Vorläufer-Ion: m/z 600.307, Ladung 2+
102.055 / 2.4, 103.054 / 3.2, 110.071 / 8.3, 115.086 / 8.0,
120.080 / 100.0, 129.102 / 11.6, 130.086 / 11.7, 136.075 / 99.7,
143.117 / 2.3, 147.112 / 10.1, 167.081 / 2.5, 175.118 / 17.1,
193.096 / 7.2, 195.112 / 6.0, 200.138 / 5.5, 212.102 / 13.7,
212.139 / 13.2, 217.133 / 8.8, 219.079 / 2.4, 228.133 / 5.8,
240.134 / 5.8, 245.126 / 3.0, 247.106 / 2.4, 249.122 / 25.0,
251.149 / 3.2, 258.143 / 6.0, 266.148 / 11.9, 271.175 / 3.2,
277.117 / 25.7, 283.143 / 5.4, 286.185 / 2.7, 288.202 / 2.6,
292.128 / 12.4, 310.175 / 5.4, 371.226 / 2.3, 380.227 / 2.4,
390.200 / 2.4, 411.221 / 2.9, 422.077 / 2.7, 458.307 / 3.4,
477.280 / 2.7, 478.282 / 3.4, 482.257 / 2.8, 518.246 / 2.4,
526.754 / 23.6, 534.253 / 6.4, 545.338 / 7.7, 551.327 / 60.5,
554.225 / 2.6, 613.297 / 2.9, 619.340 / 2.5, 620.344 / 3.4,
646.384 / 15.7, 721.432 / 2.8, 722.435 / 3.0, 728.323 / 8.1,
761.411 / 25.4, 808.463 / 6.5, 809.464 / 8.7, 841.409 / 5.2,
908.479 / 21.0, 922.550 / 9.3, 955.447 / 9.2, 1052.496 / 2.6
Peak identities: y1 +R (175.118) | y2 +I (288.202) | y4 +GI (458.307) | y5 +S (545.338) | y6 +T (646.384) | y7 +D (761.411) | y8 +F (908.479) | b3 +AGY (292.128) | b5 +FD (554.225) | y2-NH3 (271.175) | int(SGI-H2O) (240.134) | int(SGI) (258.143) | int(SGII) (371.226) | immonium F (120.080) | immonium Y (136.075)
Call: AGYFDTSGIIR [0.99]
Elemental formula: C54H82N14O17 | Theoretical neutral mass: 1198.5982 Da | Matched intensity: 46% | Source protein: Glucose-6-phosphate 1-dehydrogenase (bma-gspd-1, A0A0K0IYU1) | Residues: 270-280 | Taxon: Brugia malayi | Neutral mass: 1198.599 Da | Residues the ladder does not order: A1-Y3, G8-I9

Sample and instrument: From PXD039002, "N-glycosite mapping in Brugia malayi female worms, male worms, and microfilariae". Sampled organism(s): Brugia malayi. Recorded for this sample: material: whole worms; time: adult female; treatment: PNGase F deglycosylation in 18O water; extract: total tryptic peptides (no enrichment). The proteins were cleaved with trypsin. The fragmentation method was HCD, and the measurements were made on Q Exactive.